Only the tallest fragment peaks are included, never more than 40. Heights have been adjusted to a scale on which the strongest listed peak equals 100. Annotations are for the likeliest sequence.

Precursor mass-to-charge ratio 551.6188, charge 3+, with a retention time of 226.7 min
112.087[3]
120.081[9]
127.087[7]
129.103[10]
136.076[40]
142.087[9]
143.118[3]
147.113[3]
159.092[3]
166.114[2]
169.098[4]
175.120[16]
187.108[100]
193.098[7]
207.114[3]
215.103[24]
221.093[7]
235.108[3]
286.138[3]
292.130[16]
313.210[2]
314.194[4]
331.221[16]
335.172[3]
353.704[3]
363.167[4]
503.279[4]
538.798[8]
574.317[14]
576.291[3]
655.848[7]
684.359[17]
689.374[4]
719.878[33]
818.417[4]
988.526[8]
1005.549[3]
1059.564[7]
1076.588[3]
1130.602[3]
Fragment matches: [(175.120, "y1"), (331.221, "y2"), (166.114, "y2^2"), (353.704, "y5^2"), (1005.549, "y8"), (503.279, "y8^2"), (1076.588, "y9"), (538.798, "y9^2"), (574.317, "y10^2"), (655.848, "y11^2"), (684.359, "y12^2"), (719.878, "y13^2"), (215.103, "b2"), (286.138, "b3"), (313.210, "y2-H2O"), (314.194, "y2-NH3"), (576.291, "y4-NH3"), (689.374, "y5-NH3"), (988.526, "y8-NH3"), (1059.564, "y9-NH3"), (1130.602, "y10-NH3"), (187.108, "a2"), (193.098, "internal GY-CO"), (207.114, "internal YA-CO"), (221.093, "internal GY"), (235.108, "internal YA"), (292.130, "internal AGY"), (363.167, "internal AGYA"), (112.087, "imm. R-NH3"), (120.081, "imm. F"), (136.076, "imm. Y")]
Best candidate: DVAGYAAGLELFDRR
Probability: 99%
Mods: none
Molecular formula: C73H113N21O23
Monoisotopic mass: 1651.8318 Da
Error: +1.7 ppm
Matched intensity: 89%
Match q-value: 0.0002
Residues whose order the peaks leave open: D1-V2, G8-E10, L11-D13

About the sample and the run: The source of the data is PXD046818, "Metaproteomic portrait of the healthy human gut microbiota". The sample: organism: human gut metagenome; material: feces; clinical group: healthy. Proteins were proteolysed with trypsin. Instrument: orbitrap (fragmentation by HCD).